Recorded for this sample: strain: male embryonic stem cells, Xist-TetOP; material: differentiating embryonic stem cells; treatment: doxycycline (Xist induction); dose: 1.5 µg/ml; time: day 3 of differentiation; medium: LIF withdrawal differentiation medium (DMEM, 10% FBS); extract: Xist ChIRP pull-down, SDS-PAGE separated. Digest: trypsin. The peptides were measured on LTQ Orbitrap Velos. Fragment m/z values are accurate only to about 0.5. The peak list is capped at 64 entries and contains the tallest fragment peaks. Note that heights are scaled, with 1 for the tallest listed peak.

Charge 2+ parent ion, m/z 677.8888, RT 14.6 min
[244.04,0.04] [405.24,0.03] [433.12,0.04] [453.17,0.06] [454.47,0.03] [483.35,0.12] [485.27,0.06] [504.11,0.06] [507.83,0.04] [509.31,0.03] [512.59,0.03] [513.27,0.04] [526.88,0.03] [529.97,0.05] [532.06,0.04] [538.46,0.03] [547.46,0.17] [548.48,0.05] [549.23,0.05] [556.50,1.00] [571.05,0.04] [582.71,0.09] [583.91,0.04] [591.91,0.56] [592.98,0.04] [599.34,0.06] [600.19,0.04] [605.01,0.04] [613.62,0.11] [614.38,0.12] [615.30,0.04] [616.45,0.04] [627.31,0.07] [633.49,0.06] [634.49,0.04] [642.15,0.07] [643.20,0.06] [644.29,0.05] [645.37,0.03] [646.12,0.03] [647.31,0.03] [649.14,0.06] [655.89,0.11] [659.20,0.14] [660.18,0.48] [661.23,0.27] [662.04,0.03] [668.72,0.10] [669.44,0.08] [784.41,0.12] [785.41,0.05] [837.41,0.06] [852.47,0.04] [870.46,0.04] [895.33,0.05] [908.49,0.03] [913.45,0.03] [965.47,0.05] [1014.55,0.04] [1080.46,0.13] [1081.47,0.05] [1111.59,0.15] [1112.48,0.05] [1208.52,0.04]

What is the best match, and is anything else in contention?
TAAPTEGKNPLKK (confidence 0.99)

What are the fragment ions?
244.04 b3 | 485.27 y4 | 507.83 y9^2 | 547.46 y10-H2O^2 | 556.50 y10^2 | 582.71 y11-H2O^2 | 591.91 y11^2 | 599.34 y5 | 627.31 y12^2 | 668.72 precursor-H2O^2 | 784.41 y7 | 785.41 y7 iso1 | 870.46 b9 | 913.45 y8 | 1014.55 y9 | 1080.46 b11 | 1081.47 b11 iso1 | 1111.59 y10 | 1112.48 y10 iso1 | 1208.52 b12